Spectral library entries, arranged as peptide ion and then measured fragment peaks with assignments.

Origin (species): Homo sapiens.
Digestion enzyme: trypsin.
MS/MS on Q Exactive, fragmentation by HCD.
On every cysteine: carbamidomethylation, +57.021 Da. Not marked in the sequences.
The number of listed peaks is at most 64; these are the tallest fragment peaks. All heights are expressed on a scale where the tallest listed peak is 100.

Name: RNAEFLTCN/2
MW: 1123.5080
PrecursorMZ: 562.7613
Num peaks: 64
84.045 9 immonium E-H2O
86.097 42 immonium L/I
87.056 20 immonium N
101.071 7
102.055 7 immonium E
119.082 11
120.081 8 immonium F
129.102 10
133.043 35 immonium C(cam)
133.061 46 y1+
159.113 100
175.119 26
187.108 31
233.131 6
244.093 15
259.037 7
262.085 33
275.080 11 y2-H2O+
276.064 16 y2-NH3+
293.091 69 y2+
301.150 10
357.178 5
394.138 23 y3+
407.713 8 b7-H2O++
416.227 5
416.719 8 b7++
430.193 8
466.277 14
467.280 15
468.771 18
469.272 45
471.231 20 b4+
473.731 7
480.268 7
499.264 5
518.805 6
537.289 9
553.826 6
579.361 12
580.363 24
590.296 6
618.298 41 b5+
624.319 15
692.444 9
693.447 21
694.449 22
703.386 23 a6+
712.332 9
731.382 62 b6+
753.363 9
788.406 18
804.434 15 a7+
814.418 27 b7-H2O+
822.489 12
823.493 18
832.429 56 b7+
901.453 6
919.505 6
920.509 11
935.528 6
936.532 33
937.535 74
964.463 10 a8+
992.462 26 b8+
Posterior probability: 99%